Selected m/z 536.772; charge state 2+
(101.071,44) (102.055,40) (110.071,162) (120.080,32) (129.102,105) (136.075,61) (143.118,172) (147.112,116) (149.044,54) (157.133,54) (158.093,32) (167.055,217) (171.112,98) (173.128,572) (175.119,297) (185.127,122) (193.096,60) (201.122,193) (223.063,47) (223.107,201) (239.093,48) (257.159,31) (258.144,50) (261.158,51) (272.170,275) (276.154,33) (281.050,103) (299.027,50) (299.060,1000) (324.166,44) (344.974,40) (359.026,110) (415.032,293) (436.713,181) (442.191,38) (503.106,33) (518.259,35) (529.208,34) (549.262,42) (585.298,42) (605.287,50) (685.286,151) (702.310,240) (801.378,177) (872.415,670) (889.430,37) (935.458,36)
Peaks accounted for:
m/z 175.119: y1 +R
m/z 549.262: y5
m/z 702.310: y6 +H[Oxidation]
m/z 801.378: y7 +V
m/z 872.415: y8 +A
m/z 436.713: y8(2+)
m/z 201.122: b2 +TV
m/z 158.093: y1-17
m/z 685.286: y6-17
m/z 173.128: a2
m/z 143.118: int. VA-28
m/z 171.112: int. VA
m/z 324.166: int. AVH[Oxidation]
m/z 110.071: immonium H
Best hit: TVAVH[Oxidation]STADR
Probability: 90%
PTMs: oxidation on H5; Molecular formula: C43H73N15O17; Explained intensity: 46%; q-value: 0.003; From protein: Biotin carboxylase (VC_0295, Q9KV62); Residues: 28-37; Species: Vibrio cholerae; Precursor neutral mass: 1071.529 Da

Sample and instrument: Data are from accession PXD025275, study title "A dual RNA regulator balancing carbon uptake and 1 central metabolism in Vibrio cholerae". The sample comes from Vibrio cholerae O1 biovar El Tor str. N16961. Sample details: material: cell lysate immunoprecipitate; genotype: wild type with empty vector control; treatment: anti-FLAG pull-down; medium: LB; time: mid-log phase. The proteins were cleaved with trypsin. MS/MS on Q Exactive Plus, fragmentation by HCD.